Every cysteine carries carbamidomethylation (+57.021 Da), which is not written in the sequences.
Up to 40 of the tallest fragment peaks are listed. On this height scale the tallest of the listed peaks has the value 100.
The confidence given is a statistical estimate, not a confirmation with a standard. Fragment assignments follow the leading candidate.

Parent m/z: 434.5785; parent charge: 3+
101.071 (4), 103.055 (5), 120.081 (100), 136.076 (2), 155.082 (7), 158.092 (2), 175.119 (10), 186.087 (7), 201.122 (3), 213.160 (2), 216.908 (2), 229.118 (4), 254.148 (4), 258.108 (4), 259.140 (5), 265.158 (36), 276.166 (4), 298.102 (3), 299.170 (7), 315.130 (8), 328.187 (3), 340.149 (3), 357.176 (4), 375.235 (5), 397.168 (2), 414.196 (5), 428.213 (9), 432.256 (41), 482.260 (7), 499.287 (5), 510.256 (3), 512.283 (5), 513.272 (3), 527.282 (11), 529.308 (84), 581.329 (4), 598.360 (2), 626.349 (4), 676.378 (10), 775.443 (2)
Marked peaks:
mz,ion
120.081,imm(F)
529.308,y5
432.256,y4
265.158,y5++
527.282,b5
676.378,y6
175.119,y1
428.213,b4
315.130,int. GQE
155.082,int. PG
186.087,int. GQ
299.170,b3
375.235,y3
499.287,a5
512.283,y5-NH3
414.196,int. GQEV
259.140,y2-NH3
101.071,imm(Q)
626.349,b6
357.176,int. QEV
254.148,int. PGV
276.166,y2
229.118,int. EV
258.108,int. QE
510.256,b5-NH3
328.187,int. EVV
201.122,int. VT
775.443,y7
158.092,y1-NH3
Proposed sequence: LGQEVVFPGVTR
Reliability: very strong
Molecular formula: C59H96N16O17; Theoretical neutral mass: 1300.7139 Da; Precursor mass error: -0.2 ppm; Share of listed intensity explained: 92%; Bonds covered: 9 of 11; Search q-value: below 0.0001; From protein: Phosphoglycerate kinase (pgk, A0AAX1K193); Taxon: Streptococcus mutans; Observed mass: 1300.714 Da

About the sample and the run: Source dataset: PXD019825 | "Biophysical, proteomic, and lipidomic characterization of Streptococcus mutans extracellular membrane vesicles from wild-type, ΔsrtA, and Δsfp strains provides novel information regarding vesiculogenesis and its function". Species sampled: Streptococcus mutans serotype C. Sample conditions: material: cytoplasmic membrane; medium: Terleckyj defined medium; genotype: srtA deletion. The sample was digested using trypsin. MS used: Q Exactive HF.